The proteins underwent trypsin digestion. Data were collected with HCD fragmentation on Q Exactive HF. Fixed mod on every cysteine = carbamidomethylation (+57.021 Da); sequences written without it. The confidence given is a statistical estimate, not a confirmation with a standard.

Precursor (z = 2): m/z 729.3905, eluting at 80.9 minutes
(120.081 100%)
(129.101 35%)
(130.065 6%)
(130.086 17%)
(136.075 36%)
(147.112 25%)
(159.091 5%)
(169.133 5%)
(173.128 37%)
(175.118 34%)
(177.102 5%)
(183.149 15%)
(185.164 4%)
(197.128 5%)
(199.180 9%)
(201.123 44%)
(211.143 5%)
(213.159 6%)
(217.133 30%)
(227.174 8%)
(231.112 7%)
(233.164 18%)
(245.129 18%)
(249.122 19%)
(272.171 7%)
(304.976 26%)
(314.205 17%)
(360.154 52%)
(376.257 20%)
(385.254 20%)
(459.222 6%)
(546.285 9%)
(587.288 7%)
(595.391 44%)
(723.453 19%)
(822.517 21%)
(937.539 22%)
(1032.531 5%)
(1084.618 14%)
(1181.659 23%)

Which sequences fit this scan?
EFPFDVQPIPLR
Estimated probability: 99%

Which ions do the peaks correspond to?
immonium F at 120.081 | y1 at 175.118 | a2 at 249.122 | int. PFD at 360.154 | y3 at 385.254 | int. PFDV at 459.222 | y5 at 595.391 | y6 at 723.453 | y7 at 822.517 | y8 at 937.539 | y9 at 1084.618 | y10 at 1181.659

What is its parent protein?
Axin interactor, dorsalization-associated protein (Aida, Q8C4Q6), residues 107 to 118.

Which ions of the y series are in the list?
y1, y3, y5, y6, y7, y8, y9 and y10.